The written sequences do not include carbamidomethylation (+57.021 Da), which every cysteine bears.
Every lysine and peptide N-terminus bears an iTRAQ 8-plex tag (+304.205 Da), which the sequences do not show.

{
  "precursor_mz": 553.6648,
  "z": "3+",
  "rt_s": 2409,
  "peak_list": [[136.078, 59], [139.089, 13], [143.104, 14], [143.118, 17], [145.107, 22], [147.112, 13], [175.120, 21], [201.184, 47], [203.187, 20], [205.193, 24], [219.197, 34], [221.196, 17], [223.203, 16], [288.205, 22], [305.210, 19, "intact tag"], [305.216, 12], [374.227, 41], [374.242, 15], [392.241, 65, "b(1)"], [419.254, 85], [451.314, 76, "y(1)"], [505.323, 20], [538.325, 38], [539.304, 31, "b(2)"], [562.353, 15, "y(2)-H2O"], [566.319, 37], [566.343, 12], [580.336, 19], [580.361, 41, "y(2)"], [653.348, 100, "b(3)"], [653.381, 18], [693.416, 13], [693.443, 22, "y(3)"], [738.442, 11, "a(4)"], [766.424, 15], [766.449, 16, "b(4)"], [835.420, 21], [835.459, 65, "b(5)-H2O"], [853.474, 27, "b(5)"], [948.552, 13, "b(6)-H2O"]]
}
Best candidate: SFNLSLLEK [almost certain]
Modified residues: only the fixed ones; Calculated mass: 1657.9864 Da; Precursor mass error: -8.3 ppm; Cleavages seen: 8 of 8; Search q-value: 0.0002; Order taken from the database: none

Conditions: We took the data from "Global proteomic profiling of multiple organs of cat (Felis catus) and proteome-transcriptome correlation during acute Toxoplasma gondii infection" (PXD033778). Sample source (organism): Felis catus. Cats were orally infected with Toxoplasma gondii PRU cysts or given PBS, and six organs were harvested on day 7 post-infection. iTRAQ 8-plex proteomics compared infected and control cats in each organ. Sample details: time: 7 days post-infection. Protease: trypsin. Instrument: TripleTOF 5600.